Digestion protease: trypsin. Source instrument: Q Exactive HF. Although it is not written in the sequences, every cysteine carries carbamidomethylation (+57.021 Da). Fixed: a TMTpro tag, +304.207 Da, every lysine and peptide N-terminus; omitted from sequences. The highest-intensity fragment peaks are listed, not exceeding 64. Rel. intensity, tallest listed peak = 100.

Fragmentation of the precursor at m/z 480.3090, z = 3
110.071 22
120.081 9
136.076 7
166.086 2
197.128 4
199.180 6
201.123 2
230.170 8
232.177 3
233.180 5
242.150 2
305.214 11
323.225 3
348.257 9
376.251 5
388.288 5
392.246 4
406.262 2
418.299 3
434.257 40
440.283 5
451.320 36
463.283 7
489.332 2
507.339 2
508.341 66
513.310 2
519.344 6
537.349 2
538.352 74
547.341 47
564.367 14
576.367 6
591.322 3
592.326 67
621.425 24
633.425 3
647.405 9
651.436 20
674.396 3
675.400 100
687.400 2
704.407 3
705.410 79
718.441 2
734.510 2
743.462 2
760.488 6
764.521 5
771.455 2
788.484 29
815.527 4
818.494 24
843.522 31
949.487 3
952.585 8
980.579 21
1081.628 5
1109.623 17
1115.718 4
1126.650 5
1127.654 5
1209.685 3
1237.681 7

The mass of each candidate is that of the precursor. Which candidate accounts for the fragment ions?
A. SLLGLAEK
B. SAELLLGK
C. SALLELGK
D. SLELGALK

Selected: B, SAELLLGK.

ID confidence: 99%
Matched peaks:
b4+: 705.410
b3+: 592.326
y2+: 508.341
y1+: 451.320
b5+: 818.494
y3+: 621.425
intact tag: 305.214
b2+: 463.283
b1+: 392.246
b4-H2O+: 687.400
y4+: 734.510
Probable second peptide in the scan: ELQLLSK/3 at m/z 480.31, with y2+ 538.352, b2+ 547.341, y3+ 651.436, b3+ 675.400, y4+ 764.521, b4+ 788.484